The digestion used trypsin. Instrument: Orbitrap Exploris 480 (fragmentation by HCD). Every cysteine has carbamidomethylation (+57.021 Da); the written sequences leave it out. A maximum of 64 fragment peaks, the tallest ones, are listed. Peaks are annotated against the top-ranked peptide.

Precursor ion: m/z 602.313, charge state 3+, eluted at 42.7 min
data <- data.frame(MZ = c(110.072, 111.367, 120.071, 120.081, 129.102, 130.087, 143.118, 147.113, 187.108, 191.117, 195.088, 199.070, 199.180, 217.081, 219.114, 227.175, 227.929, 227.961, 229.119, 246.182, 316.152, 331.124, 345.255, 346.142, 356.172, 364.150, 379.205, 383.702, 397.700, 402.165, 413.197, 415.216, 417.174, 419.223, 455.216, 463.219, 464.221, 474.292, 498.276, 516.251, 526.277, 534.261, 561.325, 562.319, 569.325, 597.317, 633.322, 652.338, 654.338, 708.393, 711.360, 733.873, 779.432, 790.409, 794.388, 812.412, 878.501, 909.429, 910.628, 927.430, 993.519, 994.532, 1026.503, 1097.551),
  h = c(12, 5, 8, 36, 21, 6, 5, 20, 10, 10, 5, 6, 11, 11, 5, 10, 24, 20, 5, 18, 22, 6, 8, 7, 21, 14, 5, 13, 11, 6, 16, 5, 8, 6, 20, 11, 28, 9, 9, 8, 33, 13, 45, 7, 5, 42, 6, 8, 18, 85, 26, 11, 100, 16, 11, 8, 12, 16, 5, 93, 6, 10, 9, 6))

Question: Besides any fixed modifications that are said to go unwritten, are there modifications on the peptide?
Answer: None.

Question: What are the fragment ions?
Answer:
mz,ion
147.113,y1+ +K
246.182,y2+ +V
345.255,y3+ +V
474.292,y4+ +E
561.325,y5+ +S
708.393,y6+ +F
779.432,y7+ +A
878.501,y8+ +V
993.519,y9+ +D
219.114,b2+ +AF
356.172,b3+ +H
413.197,b4+ +G
526.277,b5+ +L
597.317,b6+ +A
654.338,b7+ +G
711.360,b8+ +G
812.412,b9+ +T
927.430,b10+ +D
464.221,b10++
1026.503,b11+ +V
1097.551,b12+ +A
129.102,y1-H2O+
130.087,y1-NH3+
794.388,b9-H2O+
397.700,b9-H2O++
909.429,b10-H2O+
455.216,b10-H2O++
191.117,a2+
569.325,a6+
195.088,internal HG
199.070,internal TD-H2O
217.081,internal TD
229.119,internal EV
316.152,internal TDV
331.124,internal GGTD
346.142,internal FSE-H2O
364.150,internal FSE
463.219,internal FSEV
110.072,imm. H
120.081,imm. F

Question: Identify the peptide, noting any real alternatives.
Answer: AFHGLAGGTDVAFSEVVK
Reliability: 99%

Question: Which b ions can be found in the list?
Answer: b2, b3, b4, b5, b6, b7, b8, b9, b10, b11 and b12.

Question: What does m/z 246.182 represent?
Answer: That peak, m/z 246.182, is y2+: the last 2 residues (VK), charge 1+.